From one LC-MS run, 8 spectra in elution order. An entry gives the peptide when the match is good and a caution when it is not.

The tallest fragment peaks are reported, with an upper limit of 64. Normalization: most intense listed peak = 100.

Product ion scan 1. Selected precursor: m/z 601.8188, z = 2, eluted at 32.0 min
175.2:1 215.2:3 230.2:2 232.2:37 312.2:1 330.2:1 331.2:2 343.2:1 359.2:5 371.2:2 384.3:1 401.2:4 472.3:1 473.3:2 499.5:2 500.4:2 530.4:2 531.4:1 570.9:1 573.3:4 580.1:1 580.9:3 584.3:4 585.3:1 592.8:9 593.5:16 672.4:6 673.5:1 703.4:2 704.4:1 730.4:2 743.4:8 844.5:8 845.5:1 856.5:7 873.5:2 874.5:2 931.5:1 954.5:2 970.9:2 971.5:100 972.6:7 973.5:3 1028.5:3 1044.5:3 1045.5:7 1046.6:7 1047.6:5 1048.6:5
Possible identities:
#1 [TMT6plex]-ENGAAALDGR [very high]
Intensity explained: 72%
Residues the ladder does not order: none
Fragment ions: y1 at 175.2 | y2-NH3 at 215.2 | y2 at 232.2 | a1 at 331.2 | b1 at 359.2 | b2 at 473.3 | b3 at 530.4 | a4 at 573.3 | p-H2O++ at 592.8 | b5 at 672.4 | b5 isotope at 673.5 | y8 at 730.4 | b6 at 743.4 | y9 at 844.5 | y9 isotope at 845.5 | b7 at 856.5 | b8-NH3 at 954.5 | b8 at 971.5 | b8 isotope at 972.6 | b9 at 1028.5

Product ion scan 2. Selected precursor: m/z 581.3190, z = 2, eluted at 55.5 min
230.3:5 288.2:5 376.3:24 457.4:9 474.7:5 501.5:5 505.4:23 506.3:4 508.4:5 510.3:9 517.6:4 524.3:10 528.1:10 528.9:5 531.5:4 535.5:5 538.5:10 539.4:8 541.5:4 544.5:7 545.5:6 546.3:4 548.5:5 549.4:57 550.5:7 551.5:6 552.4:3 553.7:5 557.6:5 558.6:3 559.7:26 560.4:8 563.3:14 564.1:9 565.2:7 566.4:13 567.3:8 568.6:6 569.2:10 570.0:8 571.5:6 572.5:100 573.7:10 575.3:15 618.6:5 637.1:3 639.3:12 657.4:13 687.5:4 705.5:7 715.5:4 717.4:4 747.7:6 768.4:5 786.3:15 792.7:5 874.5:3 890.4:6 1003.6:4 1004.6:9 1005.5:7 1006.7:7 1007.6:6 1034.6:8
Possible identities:
#1 [TMT6plex]-EDLTDAIR [very low]
#2 [TMT6plex]-QVC[Carbamidomethyl]WALR [very low]
Fragment ions, assuming the first: y2 at 288.2 | y4-NH3 or b2-NH3 at 457.4 | b3-H2O at 569.2 | p-H2O++ at 572.5 | y5 at 575.3 | y7-NH3 or b5-NH3 at 786.3 | b6 at 874.5

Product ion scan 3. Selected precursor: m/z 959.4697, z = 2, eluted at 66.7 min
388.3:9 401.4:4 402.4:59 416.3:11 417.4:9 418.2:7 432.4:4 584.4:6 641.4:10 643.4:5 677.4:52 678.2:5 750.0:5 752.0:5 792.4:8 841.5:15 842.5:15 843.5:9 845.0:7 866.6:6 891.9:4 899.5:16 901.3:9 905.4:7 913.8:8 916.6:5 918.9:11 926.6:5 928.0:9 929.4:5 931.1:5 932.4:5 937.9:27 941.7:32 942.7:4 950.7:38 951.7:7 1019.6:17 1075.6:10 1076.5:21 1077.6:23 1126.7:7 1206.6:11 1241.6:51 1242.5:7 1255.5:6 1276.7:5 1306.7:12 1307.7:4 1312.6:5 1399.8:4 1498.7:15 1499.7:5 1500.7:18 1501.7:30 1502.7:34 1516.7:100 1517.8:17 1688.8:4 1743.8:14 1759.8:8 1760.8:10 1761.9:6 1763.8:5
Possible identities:
#1 [TMT6plex]-GDPLGTEGGLDASNTER [very high]
Intensity explained: 52%
Residues the ladder does not order: G1-D2, P3-L4, G5-E7, N14-E16
Fragment ions: y3-NH3 at 388.3 | b2 at 402.4 | a4 at 584.4 | a5 at 641.4 | y6 at 677.4 | y6 isotope at 678.2 | y15-H2O++ at 750.0 | y7 at 792.4 | b7 at 899.5 | y8 at 905.4 | p-H2O++ at 950.7 | y10 at 1019.6 | b10 at 1126.7 | b11 at 1241.6 | b11 isotope at 1242.5 | y13 at 1306.7 | y13 isotope at 1307.7 | b12 at 1312.6 | b13 at 1399.8 | y15-H2O at 1498.7 | y15 at 1516.7 | y15 isotope at 1517.8 | b16 at 1743.8

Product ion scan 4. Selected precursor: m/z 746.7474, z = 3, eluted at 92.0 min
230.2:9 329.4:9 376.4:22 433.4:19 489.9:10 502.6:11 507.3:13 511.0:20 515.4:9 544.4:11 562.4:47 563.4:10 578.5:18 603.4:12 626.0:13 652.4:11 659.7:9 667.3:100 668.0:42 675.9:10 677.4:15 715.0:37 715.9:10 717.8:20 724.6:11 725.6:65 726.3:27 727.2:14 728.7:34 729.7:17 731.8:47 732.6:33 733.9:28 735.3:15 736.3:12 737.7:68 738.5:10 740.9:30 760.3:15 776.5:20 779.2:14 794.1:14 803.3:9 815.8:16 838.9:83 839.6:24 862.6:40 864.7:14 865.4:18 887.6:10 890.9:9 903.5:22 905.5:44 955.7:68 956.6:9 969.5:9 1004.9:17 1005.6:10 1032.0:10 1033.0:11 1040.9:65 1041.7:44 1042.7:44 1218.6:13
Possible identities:
#1 [TMT6plex]-VWHLVRPTDEVDEGK[TMT6plex] [very high]
Intensity explained: 48%
Residues the ladder does not order: R6-D9
Fragment ions: b1 at 329.4 | y1 at 376.4 | y2 at 433.4 | y7++ or b6++ at 511.0 | b2 at 515.4 | y3-H2O at 544.4 | y3 at 562.4 | y3 isotope at 563.4 | b3 at 652.4 | b9++ at 667.3 | y4 at 677.4 | b10++ at 731.8 | y11++ at 737.7 | p-H2O+++ at 740.9 | y5 at 776.5 | y12++ at 794.1 | b12++ at 838.9 | y13++ at 862.6 | b5 at 864.7 | y6-H2O at 887.6 | b13++ at 903.5 | y6 at 905.5 | y14++ at 955.7 | y9 or b8 at 1218.6

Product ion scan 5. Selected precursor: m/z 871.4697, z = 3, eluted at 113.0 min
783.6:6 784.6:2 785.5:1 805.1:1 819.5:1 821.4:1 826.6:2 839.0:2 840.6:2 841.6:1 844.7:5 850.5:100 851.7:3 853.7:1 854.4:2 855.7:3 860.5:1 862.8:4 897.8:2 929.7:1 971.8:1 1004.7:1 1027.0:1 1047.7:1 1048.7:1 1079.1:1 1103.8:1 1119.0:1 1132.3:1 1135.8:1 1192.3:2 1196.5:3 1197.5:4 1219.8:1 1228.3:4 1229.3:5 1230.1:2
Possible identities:
#1 [TMT6plex]-LAQENM[Oxidation]DLFK[TMT6plex]EQWEK[TMT6plex] [high]
Intensity explained: 4%
Residues the ladder does not order: L1-D7, L8-K15
Fragment ions: y8++ at 783.6

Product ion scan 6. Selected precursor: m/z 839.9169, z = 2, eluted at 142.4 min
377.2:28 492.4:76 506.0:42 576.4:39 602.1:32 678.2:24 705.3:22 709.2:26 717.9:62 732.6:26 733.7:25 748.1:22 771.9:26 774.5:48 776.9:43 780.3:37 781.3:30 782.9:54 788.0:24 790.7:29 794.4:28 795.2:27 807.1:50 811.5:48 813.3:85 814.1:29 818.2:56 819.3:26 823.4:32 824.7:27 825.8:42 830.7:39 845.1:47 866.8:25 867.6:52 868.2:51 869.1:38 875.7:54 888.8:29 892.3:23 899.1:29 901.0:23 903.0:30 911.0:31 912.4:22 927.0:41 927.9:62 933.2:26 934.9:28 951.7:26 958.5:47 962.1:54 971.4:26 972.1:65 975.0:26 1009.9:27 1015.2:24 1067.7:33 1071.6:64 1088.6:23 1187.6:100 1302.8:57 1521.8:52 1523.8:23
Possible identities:
#1 [TMT6plex]-FDTAFFLC[Carbamidomethyl]C[Carbamidomethyl]LR [very high]
Intensity explained: 21%
Residues the ladder does not order: T3-F5, C8-R11
Fragment ions: b1 at 377.2 | b2 at 492.4 | b5 at 811.5 | p-H2O++ at 830.7 | y6 at 868.2 | b6 at 958.5 | b7 at 1071.6 | y9 at 1187.6 | y10 at 1302.8

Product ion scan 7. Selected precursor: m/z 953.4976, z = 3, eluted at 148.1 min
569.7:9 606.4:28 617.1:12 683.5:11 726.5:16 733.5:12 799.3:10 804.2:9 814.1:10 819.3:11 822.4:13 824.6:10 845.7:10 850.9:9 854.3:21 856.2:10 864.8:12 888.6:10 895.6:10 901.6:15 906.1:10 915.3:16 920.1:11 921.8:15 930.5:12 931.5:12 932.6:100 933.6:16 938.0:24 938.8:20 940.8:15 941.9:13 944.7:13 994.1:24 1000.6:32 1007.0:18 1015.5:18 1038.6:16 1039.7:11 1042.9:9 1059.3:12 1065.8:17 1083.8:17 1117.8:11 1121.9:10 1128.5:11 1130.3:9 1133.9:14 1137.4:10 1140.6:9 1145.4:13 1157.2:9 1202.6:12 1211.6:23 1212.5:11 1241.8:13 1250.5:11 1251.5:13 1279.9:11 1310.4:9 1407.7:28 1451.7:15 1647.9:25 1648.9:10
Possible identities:
#1 [TMT6plex]-GQMLLEVSYGGSPVPNPGIFFTYR [high]
Intensity explained: 28%
Residues the ladder does not order: G1-M3, L4-E6, V7-Y9, G10-S12, P13-V14, P15-G18, F21-R24
Fragment ions: y10++ at 606.4 | b12++ at 726.5 | y5 at 733.5 | b14++ at 824.6 | b6 at 901.6 | y8 or b7 at 1000.6 | b18++ at 1007.0 | b20++ at 1137.4 | y21++ at 1157.2 | y10 at 1211.6 | y10 isotope at 1212.5 | b9 at 1250.5 | y12 at 1407.7 | b12 at 1451.7 | b14 at 1647.9 | b14 isotope at 1648.9

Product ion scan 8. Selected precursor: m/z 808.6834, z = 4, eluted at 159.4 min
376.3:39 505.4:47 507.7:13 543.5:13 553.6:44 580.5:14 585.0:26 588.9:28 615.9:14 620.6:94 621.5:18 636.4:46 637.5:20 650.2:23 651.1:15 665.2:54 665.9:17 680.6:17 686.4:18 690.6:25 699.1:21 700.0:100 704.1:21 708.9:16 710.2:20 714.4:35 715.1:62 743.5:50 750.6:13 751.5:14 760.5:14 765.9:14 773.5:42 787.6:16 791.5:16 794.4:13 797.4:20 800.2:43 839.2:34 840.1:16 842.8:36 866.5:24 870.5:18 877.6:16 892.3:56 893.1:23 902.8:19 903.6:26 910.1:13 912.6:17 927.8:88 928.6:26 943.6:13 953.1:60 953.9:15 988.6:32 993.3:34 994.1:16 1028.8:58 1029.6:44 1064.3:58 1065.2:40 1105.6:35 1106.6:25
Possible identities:
#1 [TMT6plex]-GVVISEEAATAAVQGAVAMAAPMAGLMEK[TMT6plex] [high]
Intensity explained: 33%
Residues the ladder does not order: G1-E7, A8-Q14, G15-A16, P22-M23, A24-L26
Fragment ions: y1 at 376.3 | y2 at 505.4 | b4-H2O at 580.5 | y9++ at 588.9 | y3 at 636.4 | y3 isotope at 637.5 | y15++ at 839.2 | b16++ at 842.8 | y6 at 877.6 | b17++ at 892.3 | b18++ at 927.8 | b7 at 943.6 | b19++ at 993.3 | b20++ at 1028.8 | b21++ at 1064.3 | y8 at 1105.6 | y8 isotope at 1106.6

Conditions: Biological source: Homo sapiens. Digestion of the proteins employed trypsin. Spectra from Orbitrap Fusion Lumos, fragmentation method CID. Expect fragment mass errors of up to 0.5 m/z.